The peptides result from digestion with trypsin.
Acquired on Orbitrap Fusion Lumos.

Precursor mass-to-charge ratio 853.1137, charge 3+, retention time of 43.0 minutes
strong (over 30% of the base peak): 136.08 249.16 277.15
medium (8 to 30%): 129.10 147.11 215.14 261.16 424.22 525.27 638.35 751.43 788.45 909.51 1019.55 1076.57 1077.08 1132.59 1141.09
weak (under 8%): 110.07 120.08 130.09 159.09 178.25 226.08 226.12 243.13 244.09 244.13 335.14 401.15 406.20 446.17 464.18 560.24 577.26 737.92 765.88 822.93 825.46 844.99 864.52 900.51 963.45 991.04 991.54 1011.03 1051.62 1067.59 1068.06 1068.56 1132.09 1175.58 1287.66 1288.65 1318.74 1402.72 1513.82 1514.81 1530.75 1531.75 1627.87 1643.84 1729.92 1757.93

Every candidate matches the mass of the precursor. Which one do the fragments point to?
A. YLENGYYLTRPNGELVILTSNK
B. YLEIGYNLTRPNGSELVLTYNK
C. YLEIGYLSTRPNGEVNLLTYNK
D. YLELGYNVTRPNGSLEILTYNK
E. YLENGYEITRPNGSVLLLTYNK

Answer: E (YLENGYEITRPNGSVLLLTYNK). For the b and y ions, the match counts are 10 for A, 9 for B, 10 for C, 10 for D and 19 for E.

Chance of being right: 99%
Fragment assignments: y(1)-18 at 129.10 | y(1)-17 at 130.09 | immonium Y at 136.08 | y(1) at 147.11 | internal-IT at 215.14 | internal-EN-18 at 226.08 | internal-LE at 243.13 | internal-EN at 244.09 | y(2)-17 at 244.13 | a(2) at 249.16 | y(2) at 261.16 | b(2) at 277.15 | internal-NGY at 335.14 | b(3) at 406.20 | y(3) at 424.22 | internal-ENGY at 464.18 | y(4) at 525.27 | b(5)-17 at 560.24 | b(5) at 577.26 | y(5) at 638.35 | y(13)^2 at 737.92 | y(6) at 751.43 | y(14)^2 at 788.45 | y(15)^2 at 844.99 | y(7) at 864.52 | y(16)^2 at 909.51 | y(17)^2 at 991.04 | y(17)^2 iso1 at 991.54 | y(18)-17^2 at 1011.03 | y(18)^2 at 1019.55 | y(19)-17^2 at 1068.06 | y(19)-17^2 iso1 at 1068.56 | y(19)^2 at 1076.57 | y(19)^2 iso1 at 1077.08 | y(20)-18^2 at 1132.09 | y(20)-17^2 at 1132.59 | y(20)^2 at 1141.09 | y(12) at 1318.74